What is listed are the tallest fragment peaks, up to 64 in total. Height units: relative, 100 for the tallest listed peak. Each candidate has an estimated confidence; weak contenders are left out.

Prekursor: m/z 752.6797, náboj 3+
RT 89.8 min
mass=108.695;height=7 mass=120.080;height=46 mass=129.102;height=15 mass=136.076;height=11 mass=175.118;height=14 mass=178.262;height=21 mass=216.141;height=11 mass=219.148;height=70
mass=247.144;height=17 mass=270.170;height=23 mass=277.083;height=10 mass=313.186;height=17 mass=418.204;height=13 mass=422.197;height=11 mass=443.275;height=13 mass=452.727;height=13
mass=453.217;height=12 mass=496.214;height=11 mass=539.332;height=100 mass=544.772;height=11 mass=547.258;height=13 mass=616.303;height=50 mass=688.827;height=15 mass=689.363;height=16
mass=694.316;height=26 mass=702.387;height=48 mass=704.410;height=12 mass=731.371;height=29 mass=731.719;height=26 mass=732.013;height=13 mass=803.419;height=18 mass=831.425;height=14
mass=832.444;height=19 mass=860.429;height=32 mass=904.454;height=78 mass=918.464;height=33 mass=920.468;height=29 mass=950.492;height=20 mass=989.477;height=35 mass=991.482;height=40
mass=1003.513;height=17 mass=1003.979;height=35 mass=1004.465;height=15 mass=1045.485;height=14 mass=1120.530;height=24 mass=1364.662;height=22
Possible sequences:
  RGSDLSPFEM[Oxidation]ESPLFEENR (prob. 0.99)
Modified residues: oxidation on M10 | Calculated mass: 2255.0165 Da | Explained intensity: 35% | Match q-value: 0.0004 | Neutral mass: 2255.017 Da
Interpreted peaks:
mass=108.695;height=7[?] mass=120.080;height=46[imm F] mass=129.102;height=15[?] mass=136.076;height=11[?] mass=175.118;height=14[y1] mass=178.262;height=21[?] mass=216.141;height=11[?] mass=219.148;height=70[?]
mass=247.144;height=17[?] mass=270.170;height=23[?] mass=277.083;height=10[?] mass=313.186;height=17[?] mass=418.204;height=13[y3] mass=422.197;height=11[b8-NH3^2] mass=443.275;height=13[?] mass=452.727;height=13[y7^2]
mass=453.217;height=12[?] mass=496.214;height=11[?] mass=539.332;height=100[?] mass=544.772;height=11[?] mass=547.258;height=13[y4] mass=616.303;height=50[b6] mass=688.827;height=15[?] mass=689.363;height=16[?]
mass=694.316;height=26[y5] mass=702.387;height=48[?] mass=704.410;height=12[?] mass=731.371;height=29[?] mass=731.719;height=26[?] mass=732.013;height=13[?] mass=803.419;height=18[?] mass=831.425;height=14[?]
mass=832.444;height=19[?] mass=860.429;height=32[b8] mass=904.454;height=78[y7] mass=918.464;height=33[?] mass=920.468;height=29[?] mass=950.492;height=20[?] mass=989.477;height=35[b9] mass=991.482;height=40[y8]
mass=1003.513;height=17[?] mass=1003.979;height=35[?] mass=1004.465;height=15[?] mass=1045.485;height=14[?] mass=1120.530;height=24[y9] mass=1364.662;height=22[?]

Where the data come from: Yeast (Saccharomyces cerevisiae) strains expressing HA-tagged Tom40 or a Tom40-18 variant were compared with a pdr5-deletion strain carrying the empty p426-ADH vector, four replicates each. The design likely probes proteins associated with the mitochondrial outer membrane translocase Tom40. Experimental condition: organism: Saccharomyces cerevisiae. Peptides were generated by digestion with trypsin. The peptide ions were fragmented by HCD.